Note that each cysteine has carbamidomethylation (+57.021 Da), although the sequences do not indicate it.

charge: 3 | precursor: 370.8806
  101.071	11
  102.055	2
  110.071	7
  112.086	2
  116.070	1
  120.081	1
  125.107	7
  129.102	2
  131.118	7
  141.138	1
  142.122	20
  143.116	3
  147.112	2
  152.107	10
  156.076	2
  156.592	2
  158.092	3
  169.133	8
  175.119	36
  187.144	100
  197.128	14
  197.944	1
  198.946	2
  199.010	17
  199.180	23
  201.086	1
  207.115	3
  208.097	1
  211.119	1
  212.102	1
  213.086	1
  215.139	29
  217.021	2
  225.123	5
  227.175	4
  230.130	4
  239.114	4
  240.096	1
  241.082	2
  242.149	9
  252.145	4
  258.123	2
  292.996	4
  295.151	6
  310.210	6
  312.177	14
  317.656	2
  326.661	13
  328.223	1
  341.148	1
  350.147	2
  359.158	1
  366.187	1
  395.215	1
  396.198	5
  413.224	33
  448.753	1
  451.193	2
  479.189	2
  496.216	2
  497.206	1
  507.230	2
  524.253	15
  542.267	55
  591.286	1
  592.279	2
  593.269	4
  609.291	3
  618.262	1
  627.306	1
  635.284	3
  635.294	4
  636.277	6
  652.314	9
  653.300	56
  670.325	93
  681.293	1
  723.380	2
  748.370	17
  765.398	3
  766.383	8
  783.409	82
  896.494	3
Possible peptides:
1. LTLLQETHR, probability 99%
Modifications: none | Monoisotopic mass: 1109.6193 Da | Explained intensity: 79% | Backbone bonds with an ion: 7 of 8 | Measured neutral mass: 1109.620 Da | Order not fixed by the main ion series: L1-T2
Fragment ions: [(175.119, "y1"), (312.177, "y2"), (156.592, "y2++"), (413.224, "y3"), (207.115, "y3++"), (542.267, "y4"), (670.325, "y5"), (783.409, "y6"), (896.494, "y7"), (448.753, "y7++"), (215.139, "b2"), (328.223, "b3"), (158.092, "y1-NH3"), (295.151, "y2-NH3"), (395.215, "y3-H2O"), (396.198, "y3-NH3"), (524.253, "y4-H2O"), (652.314, "y5-H2O"), (653.300, "y5-NH3"), (326.661, "y5-H2O++"), (765.398, "y6-H2O"), (766.383, "y6-NH3"), (197.128, "b2-H2O"), (310.210, "b3-H2O"), (187.144, "a2"), (199.180, "internal LL-CO"), (211.119, "internal TH-CO"), (227.175, "internal LL"), (239.114, "internal TH"), (242.149, "internal LQ"), (341.148, "internal QET-H2O"), (359.158, "internal QET"), (496.216, "internal QETH"), (101.071, "Q immonium"), (102.055, "E immonium"), (110.071, "H immonium"), (112.086, "R-NH3 immonium")]

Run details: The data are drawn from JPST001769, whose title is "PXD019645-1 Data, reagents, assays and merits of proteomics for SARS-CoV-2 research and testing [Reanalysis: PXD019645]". Protein digestion was performed with trypsin. The mass spectrometer used for acquisition was Orbitrap Fusion Lumos.